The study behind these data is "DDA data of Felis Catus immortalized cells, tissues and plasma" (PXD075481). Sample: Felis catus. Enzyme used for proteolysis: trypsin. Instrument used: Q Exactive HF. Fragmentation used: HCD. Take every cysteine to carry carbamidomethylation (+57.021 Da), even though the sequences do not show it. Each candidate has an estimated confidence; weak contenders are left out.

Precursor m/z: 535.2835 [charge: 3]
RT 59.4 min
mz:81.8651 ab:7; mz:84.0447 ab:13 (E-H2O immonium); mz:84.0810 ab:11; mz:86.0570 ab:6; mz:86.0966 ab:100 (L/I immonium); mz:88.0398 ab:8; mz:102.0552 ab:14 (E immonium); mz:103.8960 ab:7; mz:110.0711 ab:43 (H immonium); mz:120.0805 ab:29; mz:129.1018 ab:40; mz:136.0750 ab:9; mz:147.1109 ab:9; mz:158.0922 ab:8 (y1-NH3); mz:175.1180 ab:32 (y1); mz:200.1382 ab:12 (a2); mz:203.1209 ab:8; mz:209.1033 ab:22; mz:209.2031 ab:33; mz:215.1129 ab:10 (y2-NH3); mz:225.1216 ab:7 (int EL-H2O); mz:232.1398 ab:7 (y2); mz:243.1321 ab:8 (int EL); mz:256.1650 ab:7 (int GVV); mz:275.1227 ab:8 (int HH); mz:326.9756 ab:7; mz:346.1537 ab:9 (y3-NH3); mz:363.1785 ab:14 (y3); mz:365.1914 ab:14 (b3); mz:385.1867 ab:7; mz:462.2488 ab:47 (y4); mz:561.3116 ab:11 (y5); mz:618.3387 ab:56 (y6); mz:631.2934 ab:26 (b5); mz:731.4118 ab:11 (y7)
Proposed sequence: NLHHELELGVVMGR
Confidence: 0.99
Alternatives: none in contention
Calculated mass: 1602.8300 Da
Precursor mass error: -0.9 ppm
Explained intensity: 69%
Protein match: Oxaloacetate tautomerase FAHD1, mitochondrial (FAHD1, A0ABI7WB50)
Location: 64-77
Observed mass: 1602.829 Da
Residues whose order the peaks leave open: N1-H3, H4-E5, L6-E7